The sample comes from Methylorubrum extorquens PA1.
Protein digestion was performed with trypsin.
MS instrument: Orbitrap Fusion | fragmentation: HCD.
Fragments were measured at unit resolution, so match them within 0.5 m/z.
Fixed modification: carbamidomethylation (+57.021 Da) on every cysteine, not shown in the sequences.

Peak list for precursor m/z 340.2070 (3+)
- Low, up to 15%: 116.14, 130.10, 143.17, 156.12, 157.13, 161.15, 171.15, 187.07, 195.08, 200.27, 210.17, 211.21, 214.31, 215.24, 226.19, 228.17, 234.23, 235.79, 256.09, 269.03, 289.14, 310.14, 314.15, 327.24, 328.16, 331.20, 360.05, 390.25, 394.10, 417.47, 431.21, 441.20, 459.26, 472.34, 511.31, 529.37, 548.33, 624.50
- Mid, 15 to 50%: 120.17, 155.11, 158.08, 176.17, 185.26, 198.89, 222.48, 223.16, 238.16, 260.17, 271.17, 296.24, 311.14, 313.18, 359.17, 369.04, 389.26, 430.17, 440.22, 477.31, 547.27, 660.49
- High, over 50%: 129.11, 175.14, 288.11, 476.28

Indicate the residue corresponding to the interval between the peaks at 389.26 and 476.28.
Observed difference: 87.02. Matching residue: serine (S). Residue mass: 87.03.

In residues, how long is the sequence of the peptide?
The peptide has 9 residues.

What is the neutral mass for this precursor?
The calculation (m/z − 1.00728) × 3 returns 1017.599 Da.

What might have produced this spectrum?
* MKVIASTLR [0.99]

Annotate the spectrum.
y1-H2O 157.13
y1-NH3 158.08
y1 175.14
b2 260.17
y2-NH3 271.17
y2 288.11
a3 or y6^2 331.20
b3 359.17
y3 389.26
y3+i 390.25
b4 472.34
y4 476.28
y4+i 477.31
y5 547.27
y5+i 548.33
y6 660.49

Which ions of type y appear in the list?
y1, y2, y3, y4, y5 and y6.